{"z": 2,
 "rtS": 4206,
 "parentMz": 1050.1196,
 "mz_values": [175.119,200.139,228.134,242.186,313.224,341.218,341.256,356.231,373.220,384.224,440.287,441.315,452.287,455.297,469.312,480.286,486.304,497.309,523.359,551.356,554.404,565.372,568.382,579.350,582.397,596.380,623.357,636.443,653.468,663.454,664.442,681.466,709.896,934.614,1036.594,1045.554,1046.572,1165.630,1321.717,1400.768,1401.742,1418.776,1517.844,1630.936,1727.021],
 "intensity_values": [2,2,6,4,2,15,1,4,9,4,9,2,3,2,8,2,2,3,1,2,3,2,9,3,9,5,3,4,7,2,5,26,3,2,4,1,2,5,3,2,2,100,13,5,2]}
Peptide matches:
1. LKNLLVPGVEGGVTVHIPTR: 0.99
Modifications: none
Monoisotopic mass: 2098.2263 Da
Precursor error: -0.8 ppm
Intensity explained: 86%
Cleavages seen: 12 of 19
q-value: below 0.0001
Protein's organism: Myxococcus xanthus
Residues the ladder does not order: L1-K2, G8-V9, G11-V15, P18-T19
Fragment annotation: y1 = 175.119, int NL-CO = 200.139, int NL = 228.134, b2 = 242.186, int NLL = 341.218, b3 = 356.231, y3 = 373.220, int NLLV = 440.287, a4 = 441.315, b4-NH3 = 452.287, b4 = 469.312, y4 = 486.304, a5 = 554.404, b5-NH3 = 565.372, b5 = 582.397, y5 = 623.357, a6 = 653.468, b6-H2O = 663.454, b6-NH3 = 664.442, b6 = 681.466, y14++ = 709.896, b9 = 934.614, y10 = 1036.594, y11 = 1165.630, y13 = 1321.717, y14-H2O = 1400.768, y14-NH3 = 1401.742, y14 = 1418.776, y15 = 1517.844, y16 = 1630.936, b17 = 1727.021

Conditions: Sample origin: Myxococcus xanthus DK 1622. Cells lysed in 2% SLS at 95 °C, reduced (TCEP), alkylated (iodoacetamide), acetone precipitated, trypsin digested, C18 desalted; nanoLC C18 120 min gradient on Q Exactive Plus, data-dependent MS/MS, label-free quantification (iBAQ). Sample details: strain: DK1622 derivative. The peptides result from digestion with trypsin.